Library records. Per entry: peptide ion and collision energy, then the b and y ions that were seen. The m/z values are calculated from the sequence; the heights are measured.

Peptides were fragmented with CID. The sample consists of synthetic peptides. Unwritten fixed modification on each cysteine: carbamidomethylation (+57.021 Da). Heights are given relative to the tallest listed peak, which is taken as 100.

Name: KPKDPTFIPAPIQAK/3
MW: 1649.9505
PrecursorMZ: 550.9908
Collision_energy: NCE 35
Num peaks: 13
278.676 1 y5²⁺
362.721 46 y7²⁺
407.727 4 b7²⁺
419.263 4 y8²⁺
464.269 100 b8²⁺
512.795 3 b9²⁺
556.345 8 y5
627.382 2 y6
667.377 2 b6
724.435 65 y7
761.935 3 y14²⁺
814.446 4 b7
927.530 18 b8

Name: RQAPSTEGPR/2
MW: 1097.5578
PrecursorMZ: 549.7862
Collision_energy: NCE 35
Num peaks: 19
175.119 7 y1
272.172 3 y2
285.167 4 b2
329.193 93 y3
356.204 6 b3
372.188 3 y7²⁺
453.257 6 b4
458.236 3 y4
462.730 4 b9²⁺
471.736 7 y9²⁺
540.289 42 b5
641.337 11 b6
646.315 1 y6
743.368 21 y7
770.379 100 b7
814.405 17 y8
827.401 14 b8
924.453 8 b9
942.464 34 y9

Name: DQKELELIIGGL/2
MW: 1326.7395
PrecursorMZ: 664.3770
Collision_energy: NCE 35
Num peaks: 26
189.123 2 y2
244.093 3 b2
246.145 18 y3
359.229 61 y4
372.188 3 b3
428.724 2 b7²⁺
472.313 47 y5
485.266 20 b8²⁺
501.230 6 b4
541.808 35 b9²⁺
542.834 12 y10²⁺
570.319 19 b10²⁺
585.397 42 y6
598.830 30 b11²⁺
606.864 11 y11²⁺
614.314 23 b5
714.440 17 y7
743.357 31 b6
827.524 4 y8
856.441 47 b7
956.566 4 y9
969.525 100 b8
1082.609 46 b9
1084.661 28 y10
1139.631 6 b10
1196.652 4 b11

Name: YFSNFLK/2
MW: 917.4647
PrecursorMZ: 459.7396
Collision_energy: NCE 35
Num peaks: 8
147.113 2 y1
260.197 1 y2
311.139 31 b2
398.171 2 b3
521.308 3 y4
608.340 100 y5
755.409 14 y6
772.366 2 b6

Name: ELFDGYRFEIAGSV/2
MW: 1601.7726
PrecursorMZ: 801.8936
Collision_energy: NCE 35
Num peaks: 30
243.134 1 b2
262.140 4 y3
333.177 9 y4
390.202 2 b3
441.211 1 b7²⁺
446.261 11 y5
505.229 3 b4
562.251 2 b5
575.304 4 y6
579.267 2 b9²⁺
607.296 2 y11²⁺
635.809 11 b10²⁺
671.327 30 b11²⁺
680.830 13 y12²⁺
699.838 33 b12²⁺
722.372 13 y7
725.314 15 b6
737.372 3 y13²⁺
743.354 100 b13²⁺
878.473 16 y8
881.415 12 b7
1028.484 5 b8
1041.536 3 y9
1098.558 8 y10
1157.526 22 b9
1213.585 10 y11
1270.610 43 b10
1341.647 24 b11
1360.653 3 y12
1398.669 7 b12

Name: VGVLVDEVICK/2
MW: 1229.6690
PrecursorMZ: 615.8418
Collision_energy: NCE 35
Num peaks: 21
256.166 28 b3
307.143 21 y2
324.673 3 y5²⁺
369.250 40 b4
420.228 24 y3
468.318 32 b5
488.263 4 y8²⁺
519.296 10 y4
537.797 13 y9²⁺
566.308 5 y10²⁺
583.345 10 b6
648.339 16 y5
712.388 10 b7
763.365 100 y6
811.456 15 b8
862.434 95 y7
924.540 18 b9
975.518 52 y8
1074.586 4 y9
1084.571 29 b10
1131.608 5 y10